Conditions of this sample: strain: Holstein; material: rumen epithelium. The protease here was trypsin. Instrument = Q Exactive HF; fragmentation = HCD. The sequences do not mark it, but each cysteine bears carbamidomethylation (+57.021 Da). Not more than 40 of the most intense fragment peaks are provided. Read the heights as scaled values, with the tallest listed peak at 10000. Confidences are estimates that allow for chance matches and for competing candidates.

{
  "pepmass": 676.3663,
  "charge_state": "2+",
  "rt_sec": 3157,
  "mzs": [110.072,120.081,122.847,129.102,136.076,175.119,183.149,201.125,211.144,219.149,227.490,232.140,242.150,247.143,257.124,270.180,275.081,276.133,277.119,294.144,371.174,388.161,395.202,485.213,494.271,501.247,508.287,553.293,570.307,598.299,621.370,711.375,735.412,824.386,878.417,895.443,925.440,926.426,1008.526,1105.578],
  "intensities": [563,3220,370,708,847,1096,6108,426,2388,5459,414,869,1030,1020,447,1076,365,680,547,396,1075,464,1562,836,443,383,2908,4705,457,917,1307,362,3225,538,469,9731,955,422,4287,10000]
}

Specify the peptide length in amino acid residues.
Residues: 11.

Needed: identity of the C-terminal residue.
The residue is arginine (R).

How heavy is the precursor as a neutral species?
Evaluating 2 × (m/z − 1.00728) gives 1350.718 Da.

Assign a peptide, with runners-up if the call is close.
FVPLCNILYGR (very strong, 99%)

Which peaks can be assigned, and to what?
ion	m/z
y1	175.119
y2	232.140
y3	395.202
y4	508.287
y5	621.370
y6	735.412
y7	895.443
y8	1008.526
y9	1105.578
y9++	553.293
b2	247.143
y7-NH3	878.417
a2	219.149
int. PL-CO	183.149
int. PL	211.144
int. CN	275.081
int. PLC	371.174
int. LCN	388.161
int. PLCN	485.213
int. LCNI	501.247
int. PLCNI	598.299
Imm-F	120.081
Imm-Y	136.076

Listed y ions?
y1, y2, y3, y4, y5, y6, y7, y8 and y9.

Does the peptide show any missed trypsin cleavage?
No missed cleavages.

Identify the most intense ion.
The signal at m/z 1105.578 is annotated y9: the last 9 residues (PLCNILYGR), charge 1+.

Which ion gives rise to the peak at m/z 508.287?
m/z 508.287 is identified as y4, representing the last 4 residues (LYGR), charge 1+.